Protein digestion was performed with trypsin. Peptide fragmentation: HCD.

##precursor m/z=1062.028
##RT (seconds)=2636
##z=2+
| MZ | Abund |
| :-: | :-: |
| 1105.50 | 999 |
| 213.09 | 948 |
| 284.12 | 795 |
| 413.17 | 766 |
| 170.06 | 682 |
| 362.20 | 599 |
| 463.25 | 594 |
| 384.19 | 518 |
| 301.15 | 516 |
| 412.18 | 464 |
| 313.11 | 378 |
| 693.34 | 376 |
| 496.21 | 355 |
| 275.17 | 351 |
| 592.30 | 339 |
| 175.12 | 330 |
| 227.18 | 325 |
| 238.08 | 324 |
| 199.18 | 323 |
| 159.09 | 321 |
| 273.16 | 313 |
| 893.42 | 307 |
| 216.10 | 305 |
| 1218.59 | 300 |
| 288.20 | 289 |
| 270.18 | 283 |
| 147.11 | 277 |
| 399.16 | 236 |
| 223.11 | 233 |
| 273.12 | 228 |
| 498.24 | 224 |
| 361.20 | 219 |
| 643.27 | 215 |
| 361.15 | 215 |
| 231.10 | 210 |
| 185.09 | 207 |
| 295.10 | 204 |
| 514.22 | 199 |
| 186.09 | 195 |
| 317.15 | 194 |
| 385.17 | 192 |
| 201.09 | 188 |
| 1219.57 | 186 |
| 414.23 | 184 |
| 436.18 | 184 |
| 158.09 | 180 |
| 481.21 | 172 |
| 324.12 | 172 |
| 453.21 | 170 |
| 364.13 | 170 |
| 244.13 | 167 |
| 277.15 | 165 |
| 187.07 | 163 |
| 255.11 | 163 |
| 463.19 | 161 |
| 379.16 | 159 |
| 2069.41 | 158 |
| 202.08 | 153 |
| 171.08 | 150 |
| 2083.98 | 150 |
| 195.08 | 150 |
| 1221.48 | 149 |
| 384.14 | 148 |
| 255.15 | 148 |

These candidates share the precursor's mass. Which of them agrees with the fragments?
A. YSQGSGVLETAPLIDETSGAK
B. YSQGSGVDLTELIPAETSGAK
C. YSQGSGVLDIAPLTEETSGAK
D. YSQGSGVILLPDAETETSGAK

Answer: D
Ion types: b and y; matched: 7 for A, 7 for B, 7 for C and 11 for D.

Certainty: very high, 99%
Assigned peaks:
147.11  y1
202.08  int(GSG)
216.10  int(SGA)
223.11  a2
244.13  int(SGV)
255.11  int(SQG-H2O)
270.18  int(GVI)
273.12  int(SQG)
275.17  y3
284.12  int(PDA)
301.15  int(GSGV)
317.15  int(TSGA)
361.15  b3-H2O
362.20  y4
379.16  b3
413.17  int(PDAE)
436.18  b4
463.25  y5
514.22  int(PDAET)
592.30  y6
693.34  y7
893.42  y9
1105.50  y11
1218.59  y12